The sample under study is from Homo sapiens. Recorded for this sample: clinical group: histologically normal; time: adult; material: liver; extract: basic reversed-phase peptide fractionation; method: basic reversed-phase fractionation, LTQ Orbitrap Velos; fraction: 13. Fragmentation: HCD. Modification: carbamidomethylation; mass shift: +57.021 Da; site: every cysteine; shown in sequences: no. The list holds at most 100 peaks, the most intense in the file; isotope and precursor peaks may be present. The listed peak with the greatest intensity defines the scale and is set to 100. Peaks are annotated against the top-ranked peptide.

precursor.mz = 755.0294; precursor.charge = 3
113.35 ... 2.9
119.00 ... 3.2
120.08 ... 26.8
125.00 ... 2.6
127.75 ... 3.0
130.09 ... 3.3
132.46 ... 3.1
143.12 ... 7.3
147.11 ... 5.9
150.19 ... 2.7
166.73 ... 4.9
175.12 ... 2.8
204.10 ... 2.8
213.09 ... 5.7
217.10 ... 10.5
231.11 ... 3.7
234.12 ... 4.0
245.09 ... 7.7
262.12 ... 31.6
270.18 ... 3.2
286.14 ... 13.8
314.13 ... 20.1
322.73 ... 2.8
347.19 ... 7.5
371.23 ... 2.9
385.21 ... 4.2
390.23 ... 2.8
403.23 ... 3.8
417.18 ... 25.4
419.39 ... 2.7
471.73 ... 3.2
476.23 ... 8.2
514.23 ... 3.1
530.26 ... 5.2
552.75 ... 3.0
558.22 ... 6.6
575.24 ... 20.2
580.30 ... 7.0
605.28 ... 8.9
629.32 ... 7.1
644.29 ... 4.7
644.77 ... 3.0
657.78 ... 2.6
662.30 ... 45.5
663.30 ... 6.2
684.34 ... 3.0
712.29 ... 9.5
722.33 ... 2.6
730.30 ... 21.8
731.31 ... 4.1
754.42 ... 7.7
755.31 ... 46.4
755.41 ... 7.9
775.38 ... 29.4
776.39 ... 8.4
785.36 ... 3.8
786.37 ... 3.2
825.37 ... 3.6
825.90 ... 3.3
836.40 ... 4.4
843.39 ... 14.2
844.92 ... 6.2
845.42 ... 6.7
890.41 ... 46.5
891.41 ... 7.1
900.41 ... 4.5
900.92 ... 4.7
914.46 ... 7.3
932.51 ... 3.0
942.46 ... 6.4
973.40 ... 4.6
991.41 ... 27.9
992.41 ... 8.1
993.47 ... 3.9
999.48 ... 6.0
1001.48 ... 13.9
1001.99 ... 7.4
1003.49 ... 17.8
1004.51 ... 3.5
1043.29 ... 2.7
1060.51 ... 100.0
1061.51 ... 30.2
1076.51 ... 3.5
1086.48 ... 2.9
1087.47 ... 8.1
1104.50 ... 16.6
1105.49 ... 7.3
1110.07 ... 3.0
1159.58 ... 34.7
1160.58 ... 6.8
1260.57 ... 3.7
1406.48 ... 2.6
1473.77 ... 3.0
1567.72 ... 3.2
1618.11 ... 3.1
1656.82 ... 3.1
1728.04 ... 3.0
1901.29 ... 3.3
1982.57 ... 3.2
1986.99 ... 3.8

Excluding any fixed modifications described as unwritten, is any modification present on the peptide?
Negative.

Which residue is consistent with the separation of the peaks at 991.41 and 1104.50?
Measured gap 113.09 versus residue mass 113.08: a match to leucine or isoleucine (L/I).

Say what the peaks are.
* 147.11 = y1 +K
* 347.19 = y3 +AE
* 476.23 = y4 +E
* 605.28 = y5 +E
* 662.30 = y6 +G
* 775.38 = y7 +L
* 890.41 = y8 +D
* 1003.49 = y9 +L
* 1060.51 = y10 +G
* 1159.58 = y11 +V
* 580.30 = y11 2+
* 844.92 = y16 2+
* 1001.48 = y19 2+ +PDT
* 262.12 = b2 +FN
* 575.24 = b5 +PDT
* 991.41 = b9
* 1104.50 = b10 +I
* 130.09 = y1-NH3
* 644.29 = y6-H2O
* 836.40 = y16-NH3 2+
* 245.09 = b2-NH3
* 558.22 = b5-NH3
* 973.40 = b9-H2O
* 1086.48 = b10-H2O
* 1087.47 = b10-NH3
* 234.12 = a2
* 213.09 = int(PD)
* 270.18 = int(IVG)
* 286.14 = int(GDI)
* 314.13 = int(PDT)
* 385.21 = int(GDIV)
* 417.18 = int(PFGD)
* 530.26 = int(PFGDI)
* 629.32 = int(PFGDIV)
* 120.08 = immonium F
* 663.30 = y6 isotope
* 776.39 = y7 isotope
* 845.42 = y16 2+ isotope
* 891.41 = y8 isotope
* 992.41 = b9 isotope
* 1001.99 = y19 2+ isotope
* 1061.51 = y10 isotope
* 1105.49 = b10 isotope
* 1160.58 = y11 isotope

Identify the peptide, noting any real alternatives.
#1 FNPDTPFGDIVGLDLGEEAEK | very strong

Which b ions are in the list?
b2, b5, b9 and b10.

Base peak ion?
Ion y10 is the peak at m/z 1060.51: the last 10 residues (GLDLGEEAEK), charge 1+.